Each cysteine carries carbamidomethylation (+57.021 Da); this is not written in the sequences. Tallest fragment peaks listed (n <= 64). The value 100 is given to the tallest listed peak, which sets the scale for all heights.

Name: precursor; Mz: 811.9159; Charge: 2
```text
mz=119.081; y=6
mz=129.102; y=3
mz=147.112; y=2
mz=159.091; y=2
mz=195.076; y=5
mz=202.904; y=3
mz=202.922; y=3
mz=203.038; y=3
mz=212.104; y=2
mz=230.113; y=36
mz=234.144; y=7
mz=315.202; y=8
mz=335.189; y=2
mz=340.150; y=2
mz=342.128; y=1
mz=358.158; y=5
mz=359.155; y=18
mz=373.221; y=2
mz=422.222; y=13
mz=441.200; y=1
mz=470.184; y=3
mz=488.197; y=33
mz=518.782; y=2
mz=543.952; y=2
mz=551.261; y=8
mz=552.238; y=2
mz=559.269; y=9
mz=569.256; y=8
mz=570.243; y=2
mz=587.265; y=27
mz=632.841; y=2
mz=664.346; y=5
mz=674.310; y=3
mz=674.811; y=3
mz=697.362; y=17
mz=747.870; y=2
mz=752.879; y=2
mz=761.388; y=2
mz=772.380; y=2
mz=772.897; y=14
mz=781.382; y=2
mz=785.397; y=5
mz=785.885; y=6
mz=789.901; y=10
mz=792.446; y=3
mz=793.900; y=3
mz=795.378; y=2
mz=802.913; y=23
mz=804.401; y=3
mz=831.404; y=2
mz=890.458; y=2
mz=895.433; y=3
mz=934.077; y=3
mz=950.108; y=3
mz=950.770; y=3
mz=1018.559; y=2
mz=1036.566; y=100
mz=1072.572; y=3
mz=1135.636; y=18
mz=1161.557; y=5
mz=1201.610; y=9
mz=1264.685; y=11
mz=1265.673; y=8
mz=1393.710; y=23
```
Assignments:
y1 +K	147.112
y2 +S	234.144
y3 +T	335.189
y4 +S	422.222
y5 +E	551.261
y6 +L	664.346
y7 +K	792.446
y9 +PF	1036.566
y9(2+)	518.782
y10 +V	1135.636
y11 +E	1264.685
y11(2+)	632.841
y12 +E	1393.710
y12(2+)	697.362
y13(2+) +Q	761.388
b2 +TQ	230.113
b3 +E	359.155
b4 +E	488.197
b5 +V	587.265
b9	1072.572
b10 +E	1201.610
y1-H2O	129.102
y9-H2O	1018.559
y13-NH3(2+)	752.879
b2-H2O	212.104
b3-NH3	342.128
b4-H2O	470.184
b5-H2O	569.256
b5-NH3	570.243
a5	559.269
parent-H2O(2+)	802.913
EEV-H2O internal	340.150
EEV internal	358.158
PFK internal	373.221
Possible peptides: {"TQEEVPFKLESTSK": "near certain"}
Theoretical neutral mass: 1621.8199 Da; Bonds covered: 12 of 13

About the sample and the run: The sample was prepared from Homo sapiens. The experiment used HCD for fragmentation.